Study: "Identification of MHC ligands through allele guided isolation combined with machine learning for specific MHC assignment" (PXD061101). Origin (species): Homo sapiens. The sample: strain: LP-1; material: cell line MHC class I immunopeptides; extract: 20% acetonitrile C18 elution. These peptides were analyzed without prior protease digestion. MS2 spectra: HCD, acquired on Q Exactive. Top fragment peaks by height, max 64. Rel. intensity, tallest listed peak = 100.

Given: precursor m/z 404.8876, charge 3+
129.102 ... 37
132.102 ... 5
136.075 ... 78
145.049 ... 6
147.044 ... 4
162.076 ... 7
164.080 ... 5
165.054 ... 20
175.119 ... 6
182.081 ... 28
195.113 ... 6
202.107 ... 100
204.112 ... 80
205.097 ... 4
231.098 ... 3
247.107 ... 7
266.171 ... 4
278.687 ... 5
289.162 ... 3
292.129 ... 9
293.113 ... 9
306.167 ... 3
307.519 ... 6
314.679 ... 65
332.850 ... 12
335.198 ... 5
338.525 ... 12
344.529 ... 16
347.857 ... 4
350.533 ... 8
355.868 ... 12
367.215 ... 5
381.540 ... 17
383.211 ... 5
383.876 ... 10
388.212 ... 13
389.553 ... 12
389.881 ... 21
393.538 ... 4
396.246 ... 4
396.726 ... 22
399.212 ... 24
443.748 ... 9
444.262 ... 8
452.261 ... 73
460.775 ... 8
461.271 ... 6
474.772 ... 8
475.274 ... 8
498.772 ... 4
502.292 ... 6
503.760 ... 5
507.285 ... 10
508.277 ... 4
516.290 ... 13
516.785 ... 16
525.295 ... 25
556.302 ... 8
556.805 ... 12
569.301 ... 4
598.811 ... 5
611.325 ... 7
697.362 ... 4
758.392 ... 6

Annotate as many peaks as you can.
- y1, 182.081
- b5++, 314.679
- b6++, 388.212
- b7++, 452.261
- b8++, 516.290
- y2-H2O, 292.129
- y2-NH3, 293.113
- b5-NH3, 611.325
- b5-NH3++, 306.167
- b6-NH3, 758.392
- b7-NH3++, 443.748
- b8-H2O++, 507.285
- precursor-NH3+++, 399.212
- imm. Y, 136.075

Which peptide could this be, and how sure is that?
1) RVRTDFKQY, 0.99

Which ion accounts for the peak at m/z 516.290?
The ion b8++ accounts for m/z 516.290: the first 8 residues (RVRTDFKQ), charge 2+.

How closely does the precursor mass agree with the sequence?
That is an error of -0.1 ppm, since the calculated m/z is 404.8876.

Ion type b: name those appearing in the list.
b5, b6, b7 and b8.

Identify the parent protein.
Pre-mRNA-processing-splicing factor 8 (PRPF8, Q6P2Q9), residues 1437 to 1445.